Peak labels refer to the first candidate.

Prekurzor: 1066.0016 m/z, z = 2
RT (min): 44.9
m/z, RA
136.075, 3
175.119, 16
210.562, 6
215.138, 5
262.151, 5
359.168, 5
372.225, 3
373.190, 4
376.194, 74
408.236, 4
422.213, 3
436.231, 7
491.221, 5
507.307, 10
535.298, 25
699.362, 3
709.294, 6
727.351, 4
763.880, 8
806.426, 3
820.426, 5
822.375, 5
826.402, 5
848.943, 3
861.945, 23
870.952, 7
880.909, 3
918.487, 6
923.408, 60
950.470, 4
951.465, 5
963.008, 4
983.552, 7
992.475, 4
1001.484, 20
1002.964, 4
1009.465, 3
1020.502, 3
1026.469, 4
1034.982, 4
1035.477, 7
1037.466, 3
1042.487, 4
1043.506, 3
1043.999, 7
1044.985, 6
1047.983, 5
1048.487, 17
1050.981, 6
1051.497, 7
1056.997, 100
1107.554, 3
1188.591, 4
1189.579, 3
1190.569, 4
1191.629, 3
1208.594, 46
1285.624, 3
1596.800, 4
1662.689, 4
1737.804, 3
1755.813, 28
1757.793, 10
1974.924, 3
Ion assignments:
  175.12 y1
  215.14 a2
  262.15 y2
  359.17 y3-NH3
  376.19 y3
  491.22 y4
  699.36 b6
  709.29 y6
  822.38 y7
  880.91 y16(2+)
  923.41 b8
  992.48 y18-H2O(2+)
  1001.48 y18(2+)
  1057.00 parent-H2O(2+)
  1107.55 y10
  1208.59 y11
  1737.80 b16-H2O
  1755.81 b16
Proposed sequence: ELQSQISDTSVVLSMDNSR with a sodium ion in place of a proton (+21.982 Da) (unlocalised)
Reliability: 0.90
Measured neutral mass: 2129.989 Da

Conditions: Sample source (organism): Homo sapiens. Recorded for this sample: strain: HBMEC (human brain microvascular endothelial cells). The digestion used trypsin. Measured on Q Exactive HF (HCD).